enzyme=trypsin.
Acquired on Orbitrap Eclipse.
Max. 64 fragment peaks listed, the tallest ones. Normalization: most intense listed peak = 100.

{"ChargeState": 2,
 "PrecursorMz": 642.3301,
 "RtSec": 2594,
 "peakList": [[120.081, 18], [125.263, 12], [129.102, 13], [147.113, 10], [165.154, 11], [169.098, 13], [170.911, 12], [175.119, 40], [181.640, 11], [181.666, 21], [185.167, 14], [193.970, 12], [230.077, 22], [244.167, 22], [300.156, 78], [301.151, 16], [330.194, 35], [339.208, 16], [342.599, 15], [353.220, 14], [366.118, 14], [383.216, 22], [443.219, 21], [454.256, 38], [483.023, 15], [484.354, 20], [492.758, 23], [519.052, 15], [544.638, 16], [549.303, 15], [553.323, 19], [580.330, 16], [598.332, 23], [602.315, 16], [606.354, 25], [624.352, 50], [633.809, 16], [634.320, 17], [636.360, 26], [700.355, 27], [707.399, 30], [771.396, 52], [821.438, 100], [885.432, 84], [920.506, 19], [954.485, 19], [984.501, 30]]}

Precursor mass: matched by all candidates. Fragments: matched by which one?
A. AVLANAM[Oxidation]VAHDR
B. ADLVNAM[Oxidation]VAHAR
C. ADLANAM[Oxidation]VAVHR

It is B, ADLVNAM[Oxidation]VAHAR. b and y ions that find a matching peak: 1 for A, 12 for B and 5 for C.

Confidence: very high
Marked peaks: 175.12 is y1+; 383.22 is y3+; 454.26 is y4+; 553.32 is y5+; 700.36 is y6+; 771.40 is y7+; 885.43 is y8+; 443.22 is y8++; 984.50 is y9+; 492.76 is y9++; 549.30 is y10++; 300.16 is b3+; 636.36 is y6-CH4SO+; 707.40 is y7-CH4SO+; 821.44 is y8-CH4SO+; 920.51 is y9-CH4SO+; 633.81 is precursor-NH3++